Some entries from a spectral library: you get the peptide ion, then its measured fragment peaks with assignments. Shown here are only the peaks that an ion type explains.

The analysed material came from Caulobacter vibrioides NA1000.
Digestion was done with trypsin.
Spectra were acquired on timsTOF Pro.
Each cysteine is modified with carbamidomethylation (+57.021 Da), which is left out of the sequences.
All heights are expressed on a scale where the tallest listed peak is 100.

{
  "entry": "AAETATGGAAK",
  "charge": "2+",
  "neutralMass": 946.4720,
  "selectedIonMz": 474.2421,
  "peaks": [[373.173,7,"b4"],[403.229,25,"y5"],[465.242,8,"p-H2O++"],[465.727,6,"p-NH3++"],[504.275,51,"y6"],[557.311,4,"y7-H2O"],[575.312,58,"y7"],[658.353,6,"y8-H2O"],[676.363,100,"y8"],[787.391,28,"y9-H2O"],[805.402,63,"y9"],[858.422,9,"y10-H2O"],[876.444,22,"y10"]]
}
Chance of being right: 0.99

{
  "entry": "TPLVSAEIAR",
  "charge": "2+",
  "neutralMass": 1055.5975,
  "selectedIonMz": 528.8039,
  "peaks": [[246.157,8,"y2"],[310.210,7,"int(PLV)"],[312.190,37,"b3"],[342.214,7,"y3-NH3"],[359.239,15,"y3"],[393.248,5,"b4-H2O"],[519.793,9,"p-H2O++"],[559.322,25,"y5"],[646.350,100,"y6"],[745.421,59,"y7"],[858.504,51,"y8"],[955.556,60,"y9"],[1056.599,34,"p"]]
}
Chance of being right: 0.99

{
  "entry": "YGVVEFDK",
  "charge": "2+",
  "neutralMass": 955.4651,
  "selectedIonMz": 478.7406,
  "peaks": [[221.091,8,"b2"],[244.125,3,"y2-H2O"],[245.111,3,"y2-NH3"],[256.163,3,"int(GVV)"],[262.140,9,"y2"],[292.164,3,"a3"],[320.158,2,"b3"],[328.188,3,"int(VVE)"],[385.207,13,"int(GVVE)"],[409.208,37,"y3"],[491.210,6,"int(VEFD)"],[520.237,14,"y4-H2O"],[538.248,38,"y4"],[548.275,2,"b5"],[619.302,2,"y5-H2O"],[637.318,91,"y5"],[736.388,37,"y6"],[775.393,2,"y7-H2O"],[793.407,100,"y7"]]
}
Chance of being right: 0.99